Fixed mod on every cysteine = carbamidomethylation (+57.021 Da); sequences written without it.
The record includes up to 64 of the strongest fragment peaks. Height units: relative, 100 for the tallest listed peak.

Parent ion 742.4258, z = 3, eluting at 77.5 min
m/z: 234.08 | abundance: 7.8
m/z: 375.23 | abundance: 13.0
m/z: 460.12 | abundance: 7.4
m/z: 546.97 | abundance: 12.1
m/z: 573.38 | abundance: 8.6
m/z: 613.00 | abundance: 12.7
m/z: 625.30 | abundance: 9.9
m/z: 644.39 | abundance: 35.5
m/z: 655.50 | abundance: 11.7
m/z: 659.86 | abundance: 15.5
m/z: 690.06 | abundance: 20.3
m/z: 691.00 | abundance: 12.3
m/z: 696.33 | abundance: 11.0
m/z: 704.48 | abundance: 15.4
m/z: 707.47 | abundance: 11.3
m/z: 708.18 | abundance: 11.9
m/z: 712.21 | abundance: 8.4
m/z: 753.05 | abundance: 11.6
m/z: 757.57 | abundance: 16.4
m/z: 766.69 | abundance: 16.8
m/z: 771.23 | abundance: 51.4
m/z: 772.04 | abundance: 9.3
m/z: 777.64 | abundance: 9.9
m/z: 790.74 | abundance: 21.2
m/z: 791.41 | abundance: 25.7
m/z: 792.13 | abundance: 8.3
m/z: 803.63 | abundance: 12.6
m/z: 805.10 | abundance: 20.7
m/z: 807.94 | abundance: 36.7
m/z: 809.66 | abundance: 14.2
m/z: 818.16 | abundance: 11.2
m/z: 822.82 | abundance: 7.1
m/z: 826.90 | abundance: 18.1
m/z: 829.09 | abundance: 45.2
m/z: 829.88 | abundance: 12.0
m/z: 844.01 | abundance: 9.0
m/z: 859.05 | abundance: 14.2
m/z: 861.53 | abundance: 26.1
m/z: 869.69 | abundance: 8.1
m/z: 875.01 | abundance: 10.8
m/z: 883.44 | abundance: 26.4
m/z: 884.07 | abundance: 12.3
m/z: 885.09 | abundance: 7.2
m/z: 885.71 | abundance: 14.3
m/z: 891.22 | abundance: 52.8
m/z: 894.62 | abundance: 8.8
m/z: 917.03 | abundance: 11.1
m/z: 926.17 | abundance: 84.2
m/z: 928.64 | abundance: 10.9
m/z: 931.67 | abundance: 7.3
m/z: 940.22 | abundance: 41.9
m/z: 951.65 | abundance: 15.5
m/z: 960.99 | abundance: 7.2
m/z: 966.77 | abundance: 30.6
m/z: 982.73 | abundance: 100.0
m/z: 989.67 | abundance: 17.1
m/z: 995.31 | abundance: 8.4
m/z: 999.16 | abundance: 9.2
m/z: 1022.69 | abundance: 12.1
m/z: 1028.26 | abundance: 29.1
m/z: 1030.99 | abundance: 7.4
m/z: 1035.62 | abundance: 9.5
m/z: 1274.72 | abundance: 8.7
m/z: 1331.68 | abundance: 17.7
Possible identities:
1. NFIELVRETTAGHLALLVTK - confident
Modifications: none
Calculated monoisotopic mass: 2224.2580 Da
Precursor mass error: -1.1 ppm
Matched intensity: 46%
Precursor neutral mass: 2224.256 Da
Order not shown by the fragments: N1-F2, V6-E8, T19-K20
Identified fragments:
y4 460.12
y5 573.38
y6 644.39
y7 757.57
y8 894.62
y9 951.65
y10 1022.69
y12^2+ 613.00
y15^2+ 805.10
y16^2+ 861.53
y17^2+ 926.17
y18^2+ 982.73
b3 375.23
b11 1274.72
b12 1331.68
b14^2+ 791.41
b15^2+ 826.90
b16^2+ 883.44
b17^2+ 940.22
b18^2+ 989.67
b15-H2O^2+ 818.16
b19-H2O^2+ 1030.99
a2 234.08

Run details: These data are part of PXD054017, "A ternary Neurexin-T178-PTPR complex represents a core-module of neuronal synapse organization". Species listed for the study: Mus musculus and Rattus norvegicus. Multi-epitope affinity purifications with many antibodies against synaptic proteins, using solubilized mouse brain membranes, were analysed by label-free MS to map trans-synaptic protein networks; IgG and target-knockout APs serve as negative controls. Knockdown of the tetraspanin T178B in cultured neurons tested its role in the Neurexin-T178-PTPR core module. Recorded for this sample: material: brain membrane fraction; treatment: affinity purification with anti-GBRA1; method: Orbitrap Elite, CID top10. Protease used: trypsin. Fragments were measured at unit resolution, so match them within 0.5 m/z.